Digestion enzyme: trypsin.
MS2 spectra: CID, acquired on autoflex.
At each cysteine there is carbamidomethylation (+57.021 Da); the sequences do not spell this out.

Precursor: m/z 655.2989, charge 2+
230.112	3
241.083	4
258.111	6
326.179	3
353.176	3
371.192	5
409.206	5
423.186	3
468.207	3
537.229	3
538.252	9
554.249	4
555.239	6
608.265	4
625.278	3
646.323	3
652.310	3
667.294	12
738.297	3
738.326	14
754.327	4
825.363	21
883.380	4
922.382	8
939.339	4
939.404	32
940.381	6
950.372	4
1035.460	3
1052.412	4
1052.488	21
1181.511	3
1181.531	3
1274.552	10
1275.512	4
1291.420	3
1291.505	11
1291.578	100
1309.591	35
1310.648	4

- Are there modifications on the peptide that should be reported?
  No, none.

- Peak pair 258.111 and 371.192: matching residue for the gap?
  Between the peaks lies a gap of 113.081, matching leucine or isoleucine (L/I), for which the residue mass is 113.084.

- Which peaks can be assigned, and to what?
  1309.591: precursor
939.404: y8
1052.488: y9
825.363: y7
738.326: y6
667.294: y5
538.252: y4
922.382: y8-17
258.111: b2
555.239: b5-17
409.206: y3
371.192: b3
241.083: b2-17
883.380: b8-18
230.112: a2
1035.460: y9-17
1181.531: y10
468.207: b4-17

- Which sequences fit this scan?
  QEINSAEEFDK (prob. 99%)

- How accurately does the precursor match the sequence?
  Compared with the calculated m/z (655.2990), the error amounts to -0.1 ppm.

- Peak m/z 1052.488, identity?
  The signal at m/z 1052.488 corresponds to y9, namely the last 9 residues (INSAEEFDK), charge 1+.

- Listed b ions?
  b2 and b3.